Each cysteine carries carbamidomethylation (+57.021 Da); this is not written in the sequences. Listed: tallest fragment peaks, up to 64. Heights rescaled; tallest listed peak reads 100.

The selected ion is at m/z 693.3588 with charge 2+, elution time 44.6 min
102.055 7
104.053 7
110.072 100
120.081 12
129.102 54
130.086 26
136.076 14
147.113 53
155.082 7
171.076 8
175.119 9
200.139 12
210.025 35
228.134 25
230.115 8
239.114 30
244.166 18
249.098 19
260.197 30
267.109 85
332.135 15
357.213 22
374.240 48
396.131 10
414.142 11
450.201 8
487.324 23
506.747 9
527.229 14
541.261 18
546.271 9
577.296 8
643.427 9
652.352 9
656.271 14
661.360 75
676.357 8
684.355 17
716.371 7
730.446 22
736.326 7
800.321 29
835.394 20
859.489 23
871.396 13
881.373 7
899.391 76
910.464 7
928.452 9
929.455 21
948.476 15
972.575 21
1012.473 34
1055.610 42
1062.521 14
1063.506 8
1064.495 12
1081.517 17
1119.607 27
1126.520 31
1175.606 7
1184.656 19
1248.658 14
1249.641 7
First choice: HEM(ox)IESGVINLK
How sure: confident
Modified residues: oxidation on M3
Elemental formula: C59H100N16O20S
Error: +0.7 ppm
Share of listed intensity explained: 80%
Backbone bonds with an ion: 10 of 11
Protein: ATP synthase F(1) complex subunit beta, mitochondrial (ATP5F1B, P06576)
Position in protein: 248-259
Organism: Homo sapiens
Order not shown by the fragments: S6-G7
Fragment ions: 102.06 -> immonium E | 104.05 -> immonium M | 110.07 -> immonium H | 129.10 -> y1-H2O | 130.09 -> y1-NH3 | 147.11 -> y1 | 200.14 -> int IN-CO | 228.13 -> int IN | 239.11 -> a2 | 249.10 -> b2-H2O | 260.20 -> y2 | 267.11 -> b2 | 357.21 -> y3-NH3 | 374.24 -> y3 | 396.13 -> b3-H2O | 414.14 -> b3 | 450.20 -> b8^2 | 487.32 -> y4 | 506.75 -> b9^2 | 527.23 -> b4 | 656.27 -> b5 | 661.36 -> parent-CH4SO^2 | 684.36 -> parent-H2O^2 | 730.45 -> y7 | 736.33 -> b7-CH4SO | 800.32 -> b7 | 835.39 -> b8-CH4SO | 859.49 -> y8 | 871.40 -> a8 | 899.39 -> b8 | 948.48 -> b9-CH4SO | 972.58 -> y9 | 1012.47 -> b9 | 1055.61 -> y10-CH4SO | 1062.52 -> b10-CH4SO | 1119.61 -> y10 | 1126.52 -> b10 | 1175.61 -> b11-CH4SO | 1184.66 -> y11-CH4SO | 1248.66 -> y11

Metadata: Sample: Homo sapiens. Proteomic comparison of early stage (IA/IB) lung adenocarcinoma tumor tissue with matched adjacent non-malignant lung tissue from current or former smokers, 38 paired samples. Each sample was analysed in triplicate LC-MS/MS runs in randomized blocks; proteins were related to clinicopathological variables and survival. Conditions of this sample: material: lung tissue; clinical group: lung adenocarcinoma tumor; method: nanoLC-MS/MS, Q Exactive Plus, data-dependent, label-free. Fragmented using HCD.